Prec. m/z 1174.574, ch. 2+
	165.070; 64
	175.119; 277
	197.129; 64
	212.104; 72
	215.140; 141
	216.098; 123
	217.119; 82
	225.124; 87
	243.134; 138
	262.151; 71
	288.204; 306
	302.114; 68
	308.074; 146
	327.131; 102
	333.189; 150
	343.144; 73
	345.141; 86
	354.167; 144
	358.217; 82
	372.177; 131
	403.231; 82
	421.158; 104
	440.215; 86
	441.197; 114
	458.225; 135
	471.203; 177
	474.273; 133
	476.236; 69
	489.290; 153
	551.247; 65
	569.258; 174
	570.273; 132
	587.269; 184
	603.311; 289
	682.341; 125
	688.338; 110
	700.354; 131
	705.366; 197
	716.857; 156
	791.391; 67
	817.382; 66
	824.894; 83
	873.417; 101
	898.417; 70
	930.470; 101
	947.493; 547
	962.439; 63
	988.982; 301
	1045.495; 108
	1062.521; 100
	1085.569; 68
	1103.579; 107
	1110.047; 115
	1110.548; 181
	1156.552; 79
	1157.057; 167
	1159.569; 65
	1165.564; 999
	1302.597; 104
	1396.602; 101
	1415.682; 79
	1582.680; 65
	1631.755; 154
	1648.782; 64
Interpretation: ELESQISELQEDLESERASR
Chance of being right: 99%
Also possible: none close
Mods: none
Elemental formula: C95H158N28O41
Theoretical neutral mass: 2347.1139 Da
Matched intensity: 67%
Protein: Myosin-9 (MYH9, P35579)
Organism: Homo sapiens
Observed mass: 2347.133 Da
Order not fixed by the main ion series: S4-Q5, S7-E8, L9-E11, L13-E14, S15-E16
Annotation:
1165.56	parent-H2O²⁺
947.49	y(8)
988.98	y(17)²⁺
175.12	y(1)
705.37	y(6)
587.27	b(5)
1110.55	y(19)²⁺+i
569.26	b(5)-H2O
716.86	y(12)²⁺
1631.76	y(14)-NH3
489.29	y(4)
333.19	y(3)
354.17	b(3)-H2O
215.14	a(2)
243.13	b(2)
458.23	LESQ internal
372.18	b(3)
700.35	b(6)
682.34	b(6)-H2O
216.10	SQ internal
1110.05	y(19)²⁺
441.20	b(4)-H2O
688.34	y(6)-NH3
1045.50	y(9)-NH3
1302.60	y(11)-NH3
327.13	ESQ-H2O internal
930.47	y(8)-NH3
1062.52	y(9)
225.12	b(2)-H2O
345.14	ESQ internal
824.89	y(14)²⁺
1415.68	y(12)-NH3
262.15	y(2)
898.42	b(8)-H2O
817.38	y(7)-NH3
1648.78	y(14)

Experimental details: Sampled organism(s): Homo sapiens. The proteins were cleaved with trypsin. Fragment ions were generated by HCD.